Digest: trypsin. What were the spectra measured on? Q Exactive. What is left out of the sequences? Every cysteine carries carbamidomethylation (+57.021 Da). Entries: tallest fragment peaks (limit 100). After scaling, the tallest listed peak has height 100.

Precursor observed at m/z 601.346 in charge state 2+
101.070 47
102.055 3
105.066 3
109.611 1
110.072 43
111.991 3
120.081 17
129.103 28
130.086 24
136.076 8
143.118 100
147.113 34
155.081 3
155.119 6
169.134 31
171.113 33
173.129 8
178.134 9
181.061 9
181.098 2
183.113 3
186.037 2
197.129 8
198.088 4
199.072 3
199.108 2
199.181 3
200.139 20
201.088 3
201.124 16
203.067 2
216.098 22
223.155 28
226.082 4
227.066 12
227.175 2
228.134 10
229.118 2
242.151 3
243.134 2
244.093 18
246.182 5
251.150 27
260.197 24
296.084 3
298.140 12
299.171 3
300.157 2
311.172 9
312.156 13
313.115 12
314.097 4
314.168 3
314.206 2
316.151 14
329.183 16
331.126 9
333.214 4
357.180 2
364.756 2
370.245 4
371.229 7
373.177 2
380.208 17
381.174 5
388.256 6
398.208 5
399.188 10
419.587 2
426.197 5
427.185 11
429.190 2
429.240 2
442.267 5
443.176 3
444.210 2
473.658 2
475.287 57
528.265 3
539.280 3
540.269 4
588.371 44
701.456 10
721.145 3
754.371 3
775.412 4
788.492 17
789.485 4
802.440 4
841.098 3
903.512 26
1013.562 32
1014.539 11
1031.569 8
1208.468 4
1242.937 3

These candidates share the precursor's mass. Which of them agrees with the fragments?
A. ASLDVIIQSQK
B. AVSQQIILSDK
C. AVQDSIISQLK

(C)
Matches among the b and y ions: 1 for A, 3 for B and 11 for C.

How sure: very high
Peaks accounted for:
a2 143.12
y4 475.29
Q immonium 101.07
y5 588.37
y1 147.11
b2 171.11
y9-H2O 1013.56
y1-H2O 129.10
y8 903.51
y1-NH3 130.09
y2 260.20
int(SQ) 216.10
int(VQ-CO) 200.14
int(QD) 244.09
y7 788.49
int(SI) 201.12
int(ISQ) 329.18
int(DSI) 316.15
int(QDS-H2O) 313.12
int(DSI-H2O) 298.14
y9-NH3 1014.54
y6 701.46
int(VQ) 228.13
int(ISQ-H2O) 311.17
int(QDS) 331.13
int(SI-CO) 173.13
y9 1031.57
y3-NH3 371.23
y3 388.26
int(IISQ) 442.27
int(SQ-H2O) 198.09
y3-H2O 370.25
int(SI-H2O) 183.11
b3 299.17
int(QL) 242.15
int(II-CO) 199.18
int(DS) 203.07
int(SII) 314.21
int(II) 227.18
int(QDSI) 444.21